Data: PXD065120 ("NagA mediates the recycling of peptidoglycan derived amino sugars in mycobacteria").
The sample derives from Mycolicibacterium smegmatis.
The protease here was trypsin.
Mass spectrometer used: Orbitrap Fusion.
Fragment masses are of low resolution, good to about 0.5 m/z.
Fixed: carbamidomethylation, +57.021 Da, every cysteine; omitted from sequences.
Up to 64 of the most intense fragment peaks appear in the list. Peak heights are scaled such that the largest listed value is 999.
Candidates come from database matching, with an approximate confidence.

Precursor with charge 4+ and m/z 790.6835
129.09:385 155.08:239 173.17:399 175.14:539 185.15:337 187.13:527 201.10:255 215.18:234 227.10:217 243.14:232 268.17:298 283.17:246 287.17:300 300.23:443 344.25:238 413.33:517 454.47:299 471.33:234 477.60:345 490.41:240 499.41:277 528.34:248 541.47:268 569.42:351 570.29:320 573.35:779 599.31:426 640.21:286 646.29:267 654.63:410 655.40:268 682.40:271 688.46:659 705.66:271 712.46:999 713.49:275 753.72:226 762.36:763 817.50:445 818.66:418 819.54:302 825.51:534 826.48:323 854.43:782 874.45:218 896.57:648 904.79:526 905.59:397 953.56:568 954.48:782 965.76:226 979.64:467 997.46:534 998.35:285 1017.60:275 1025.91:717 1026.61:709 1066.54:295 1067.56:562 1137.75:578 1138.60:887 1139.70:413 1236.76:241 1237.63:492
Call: GNKIDALLATLGGQTALNTAVALHENGVLER 0.99
Modifications: none
Formula: C136H231N41O45
Theoretical neutral mass: 3158.7048 Da
Precursor error: +0.0 ppm
Intensity explained: 52%
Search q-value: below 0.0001
Protein's organism: Mycolicibacterium smegmatis
Residues whose order the peaks leave open: G1-K3, T10-L11, T15-T19, H24-E25, G27-E30
Identified fragments:
129.09 385 n/a
155.08 239 b2-NH3
173.17 399 n/a
175.14 539 y1
185.15 337 n/a
187.13 527 n/a
201.10 255 n/a
215.18 234 n/a
227.10 217 n/a
243.14 232 n/a
268.17 298 n/a
283.17 246 b3-NH3
287.17 300 y5++ or y2-NH3
300.23 443 b3
344.25 238 y6++
413.33 517 b4
454.47 299 n/a
471.33 234 n/a
477.60 345 n/a
490.41 240 n/a
499.41 277 b10++ or y4-NH3
528.34 248 b5
541.47 268 n/a
569.42 351 n/a
570.29 320 n/a
573.35 779 y5
599.31 426 b6
640.21 286 n/a
646.29 267 y18+++
654.63 410 y12++
655.40 268 n/a
682.40 271 n/a
688.46 659 n/a
705.66 271 n/a
712.46 999 b7
713.49 275 b7 isotope
753.72 226 n/a
762.36 763 n/a
817.50 445 n/a
818.66 418 n/a
819.54 302 n/a
825.51 534 b8
826.48 323 b8 isotope
854.43 782 y16++ or y25+++
874.45 218 n/a
896.57 648 b9
904.79 526 y17++
905.59 397 n/a
953.56 568 y8
954.48 782 y28+++
965.76 226 n/a
979.64 467 b10-H2O
997.46 534 y19++ or b10
998.35 285 n/a
1017.60 275 n/a
1025.91 717 y20++
1026.61 709 n/a
1066.54 295 y9
1067.56 562 n/a
1137.75 578 y10
1138.60 887 n/a
1139.70 413 n/a
1236.76 241 y11
1237.63 492 b25++